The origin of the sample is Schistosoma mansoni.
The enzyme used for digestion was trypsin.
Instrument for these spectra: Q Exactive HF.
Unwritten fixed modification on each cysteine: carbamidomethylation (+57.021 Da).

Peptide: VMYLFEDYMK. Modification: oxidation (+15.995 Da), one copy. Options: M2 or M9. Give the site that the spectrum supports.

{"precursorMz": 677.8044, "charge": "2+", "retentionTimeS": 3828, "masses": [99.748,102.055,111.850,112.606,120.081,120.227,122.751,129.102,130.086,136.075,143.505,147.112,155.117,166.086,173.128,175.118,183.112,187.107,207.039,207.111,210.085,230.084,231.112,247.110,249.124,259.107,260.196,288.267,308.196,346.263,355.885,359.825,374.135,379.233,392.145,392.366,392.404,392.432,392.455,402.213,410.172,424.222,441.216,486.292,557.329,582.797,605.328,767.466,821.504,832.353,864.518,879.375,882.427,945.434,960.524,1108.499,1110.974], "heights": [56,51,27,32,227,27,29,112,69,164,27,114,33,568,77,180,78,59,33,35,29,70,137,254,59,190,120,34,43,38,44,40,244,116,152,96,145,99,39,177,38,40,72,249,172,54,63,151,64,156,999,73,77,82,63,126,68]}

A fit to b2+ at 247.110, y6+ at 832.353 and y8+ at 1108.499 is obtained with M2 and not with M9. M2 is the site: VM[Oxidation]YLFEDYMK.

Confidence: 0.99
Fragment assignments: 247.11 b2+; 120.08 immonium F; 136.08 immonium Y; 832.35 y6+; 1108.50 y8+; 147.11 y1+; 129.10 y1-H2O+; 945.43 y7+; 183.11 b2-CH4SO+; 441.22 y3+; 130.09 y1-NH3+; 102.06 immonium E; 410.17 b3+
Probable second peptide in the scan: EFDVPPIAPELK, 2+, precursor 677.87. Ions: 260.20 y2+; 392.15 b3+; 486.29 y4+; 557.33 y5+; 767.47 y7+; 864.52 y8+